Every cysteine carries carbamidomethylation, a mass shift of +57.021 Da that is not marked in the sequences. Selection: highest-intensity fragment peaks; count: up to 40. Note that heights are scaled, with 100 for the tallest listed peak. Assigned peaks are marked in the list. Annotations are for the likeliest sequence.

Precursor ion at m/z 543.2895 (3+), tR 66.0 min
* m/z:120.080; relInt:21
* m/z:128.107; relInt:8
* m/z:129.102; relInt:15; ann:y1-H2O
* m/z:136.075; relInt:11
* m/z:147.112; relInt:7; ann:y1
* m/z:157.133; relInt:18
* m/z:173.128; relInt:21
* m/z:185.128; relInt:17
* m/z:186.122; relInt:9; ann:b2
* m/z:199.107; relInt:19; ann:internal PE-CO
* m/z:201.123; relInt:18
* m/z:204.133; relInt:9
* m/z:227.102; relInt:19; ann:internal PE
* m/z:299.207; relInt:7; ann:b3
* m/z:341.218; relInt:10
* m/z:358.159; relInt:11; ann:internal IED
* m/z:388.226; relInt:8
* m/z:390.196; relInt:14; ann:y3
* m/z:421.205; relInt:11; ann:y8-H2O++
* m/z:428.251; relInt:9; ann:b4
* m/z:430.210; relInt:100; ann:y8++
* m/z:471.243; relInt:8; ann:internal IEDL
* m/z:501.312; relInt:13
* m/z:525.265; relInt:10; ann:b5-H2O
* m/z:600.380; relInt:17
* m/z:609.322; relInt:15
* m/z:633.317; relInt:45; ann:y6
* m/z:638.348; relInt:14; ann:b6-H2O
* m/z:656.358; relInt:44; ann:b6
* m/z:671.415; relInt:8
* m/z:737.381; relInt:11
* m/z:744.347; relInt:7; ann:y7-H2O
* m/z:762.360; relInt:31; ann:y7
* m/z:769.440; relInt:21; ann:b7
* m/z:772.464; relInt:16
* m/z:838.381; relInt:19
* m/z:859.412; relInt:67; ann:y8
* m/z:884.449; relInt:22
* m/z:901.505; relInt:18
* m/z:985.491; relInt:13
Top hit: GKIEDLLPEGSVNEK, almost certain
Mods: none | Formula: C70H118N18O26 | Monoisotopic mass: 1626.8465 Da | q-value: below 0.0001 | Order not fixed by the main ion series: G1-K2, D5-L6, G10-V12, N13-E14

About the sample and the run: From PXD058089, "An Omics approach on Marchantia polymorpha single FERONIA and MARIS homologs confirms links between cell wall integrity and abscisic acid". organism=Marchantia polymorpha. Conditions of this sample: run type: fraction series; material: thallus with rhizoids; pooled conditions: Tak-1, Tak-2, Mpfer-1, Mpmri-1; extract: strong cation exchange fractionation; fraction: SCX fraction 8. Cleaved with trypsin. Instrument used: Q Exactive Plus. Fragmentation used: HCD.